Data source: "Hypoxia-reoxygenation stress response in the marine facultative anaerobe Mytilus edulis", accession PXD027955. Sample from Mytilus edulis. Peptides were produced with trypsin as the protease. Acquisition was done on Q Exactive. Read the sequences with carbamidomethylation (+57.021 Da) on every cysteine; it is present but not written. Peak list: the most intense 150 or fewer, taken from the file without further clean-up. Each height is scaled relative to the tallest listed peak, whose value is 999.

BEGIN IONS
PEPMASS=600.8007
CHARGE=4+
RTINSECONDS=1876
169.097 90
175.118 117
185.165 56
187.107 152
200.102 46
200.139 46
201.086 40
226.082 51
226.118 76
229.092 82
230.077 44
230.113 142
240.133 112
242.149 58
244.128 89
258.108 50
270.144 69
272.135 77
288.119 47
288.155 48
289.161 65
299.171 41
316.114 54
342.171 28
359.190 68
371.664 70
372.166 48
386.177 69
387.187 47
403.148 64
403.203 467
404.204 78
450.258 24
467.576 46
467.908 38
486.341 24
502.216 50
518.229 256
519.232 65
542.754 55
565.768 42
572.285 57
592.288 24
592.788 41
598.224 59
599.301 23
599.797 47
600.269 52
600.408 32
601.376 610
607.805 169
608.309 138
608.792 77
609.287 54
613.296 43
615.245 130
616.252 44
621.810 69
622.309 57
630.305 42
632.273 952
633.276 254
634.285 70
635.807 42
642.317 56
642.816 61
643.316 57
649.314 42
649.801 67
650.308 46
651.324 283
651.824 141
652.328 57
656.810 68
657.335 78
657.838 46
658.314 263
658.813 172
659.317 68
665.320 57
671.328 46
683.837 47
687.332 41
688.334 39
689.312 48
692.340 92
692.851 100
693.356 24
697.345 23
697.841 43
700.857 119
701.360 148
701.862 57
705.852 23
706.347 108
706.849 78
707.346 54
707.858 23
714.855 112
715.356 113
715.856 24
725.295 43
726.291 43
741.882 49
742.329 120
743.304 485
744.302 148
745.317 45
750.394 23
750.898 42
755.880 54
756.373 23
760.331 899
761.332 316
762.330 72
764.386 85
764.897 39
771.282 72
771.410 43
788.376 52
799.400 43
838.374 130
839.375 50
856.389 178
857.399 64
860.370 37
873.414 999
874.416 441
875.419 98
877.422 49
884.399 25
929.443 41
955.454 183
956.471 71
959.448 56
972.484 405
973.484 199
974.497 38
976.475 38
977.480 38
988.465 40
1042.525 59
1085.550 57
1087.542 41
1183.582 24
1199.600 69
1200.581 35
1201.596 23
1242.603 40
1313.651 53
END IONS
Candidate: VSAEDKGTGNKNNIVIQNDNNR
Probability: 99%
Calculated monoisotopic mass: 2399.1789 Da | Mass error: -2.2 ppm | Matched intensity: 65% | Bonds covered: 18 of 21 | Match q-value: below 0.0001 | Taxon: Mytilus edulis | Measured neutral mass: 2399.174 Da
Fragment assignments:
175.118,y1
289.161,y2
403.203,y3
518.229,y4
632.273,y5
760.331,y6
873.414,y7
972.484,y8
1199.600,y10
1313.651,y11
657.335,y11^2
187.107,b2
387.187,b4
502.216,b5
630.305,b6
687.332,b7
788.376,b8
959.448,b10
1087.542,b11
658.314,b13^2
714.855,b14^2
764.386,b15^2
272.135,y2-17
386.177,y3-17
615.245,y5-17
743.304,y6-17
371.664,y6-18^2
856.389,y7-17
955.454,y8-17
877.422,y16-17^2
169.097,b2-18
240.133,b3-18
592.288,b12-18^2
649.314,b13-18^2
649.801,b13-17^2
705.852,b14-18^2
706.347,b14-17^2
755.880,b15-17^2
359.190,a4
201.086,internal-AE
229.092,internal-NN
230.077,internal-ND
242.149,internal-IQ
244.128,internal-DK
288.119,internal-SAE
316.114,internal-AED
403.148,internal-SAED
372.166,y6-18^2 isotope
404.204,y3 isotope
519.232,y4 isotope
616.252,y5-17 isotope
633.276,y5 isotope
650.308,b13-17^2 isotope
657.838,y11^2 isotope
658.813,b13^2 isotope
659.317,b13^2 2nd isotope
706.849,b14-17^2 isotope
707.346,b14-17^2 2nd isotope
715.356,b14^2 isotope
715.856,b14^2 2nd isotope
744.302,y6-17 isotope
761.332,y6 isotope
762.330,y6 2nd isotope
857.399,y7-17 isotope
874.416,y7 isotope
875.419,y7 2nd isotope
973.484,y8 isotope